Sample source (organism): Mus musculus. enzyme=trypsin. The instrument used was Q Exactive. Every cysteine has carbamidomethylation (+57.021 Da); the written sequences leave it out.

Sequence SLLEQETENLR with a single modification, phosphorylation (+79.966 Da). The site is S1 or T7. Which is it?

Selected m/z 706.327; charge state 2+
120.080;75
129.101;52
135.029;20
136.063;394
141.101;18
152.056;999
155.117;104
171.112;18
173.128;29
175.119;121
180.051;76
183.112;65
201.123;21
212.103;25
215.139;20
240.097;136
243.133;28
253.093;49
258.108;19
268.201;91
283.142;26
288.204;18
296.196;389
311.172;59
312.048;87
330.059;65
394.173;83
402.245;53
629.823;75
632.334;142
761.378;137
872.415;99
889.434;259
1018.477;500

S1 fits y5 at 632.334, y7 at 889.434 and y8 at 1018.477; the alternative, T7, fails to. So it is S1: S(ph)LLEQETENLR.

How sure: near certain, 99%
Fragment assignments:
y1: 175.119
y2: 288.204
y3: 402.245
y5: 632.334
y6: 761.378
y7: 889.434
y8: 1018.477
b3: 394.173
y7-NH3: 872.415
b2-H3PO4: 183.112
b3-H3PO4: 296.196
a2: 253.093
internal-LE-CO: 215.139
internal-EQ-H2O: 240.097
internal-LE: 243.133
internal-EQ: 258.108